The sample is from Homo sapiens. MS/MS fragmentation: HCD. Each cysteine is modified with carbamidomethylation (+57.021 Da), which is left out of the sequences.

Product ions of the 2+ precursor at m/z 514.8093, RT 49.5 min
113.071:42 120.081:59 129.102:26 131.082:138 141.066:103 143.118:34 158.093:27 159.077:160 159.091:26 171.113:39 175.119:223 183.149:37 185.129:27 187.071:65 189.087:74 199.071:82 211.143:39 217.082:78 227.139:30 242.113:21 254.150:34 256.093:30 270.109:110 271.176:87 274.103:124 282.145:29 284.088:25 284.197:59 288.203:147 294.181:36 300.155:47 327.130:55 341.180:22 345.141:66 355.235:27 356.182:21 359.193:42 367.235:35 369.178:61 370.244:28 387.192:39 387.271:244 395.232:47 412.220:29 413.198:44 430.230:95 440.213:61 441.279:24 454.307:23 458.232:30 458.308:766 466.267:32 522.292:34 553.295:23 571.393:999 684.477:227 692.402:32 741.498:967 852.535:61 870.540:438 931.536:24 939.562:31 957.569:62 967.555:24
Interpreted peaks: y1 +R (175.119), y2 +L (288.203), y3 +V (387.271), y4 +A (458.308), y5 +L (571.393), y6 +L (684.477), y7 +G (741.498), y8 +E (870.540), y9 +S (957.569), b2 +AS (159.077), b4 +EG (345.141), y1-NH3 (158.093), y2-NH3 (271.176), y3-NH3 (370.244), y4-NH3 (441.279), y8-H2O (852.535), y9-H2O (939.562), b2-H2O (141.066), b3-H2O (270.109), b4-H2O (327.130), b5-H2O (440.213), b6-H2O (553.295), a2 (131.082), int. GL-CO (143.118), int. GL (171.113), int. LA (185.129), int. EG (187.071), int. SE-CO (189.087), int. SE-H2O (199.071), int. SE (217.082), int. SEG-H2O (256.093), int. SEG (274.103), int. EGL-H2O (282.145), int. GLL (284.197), int. EGL (300.155), int. GLLA (355.235)
Assignment: ASEGLLAVLR (near certain, 99%)
Molecular formula: C45H81N13O14
Share of listed intensity explained: 85%
Protein match: RCC1 domain-containing protein 1 (RCCD1, A6NED2)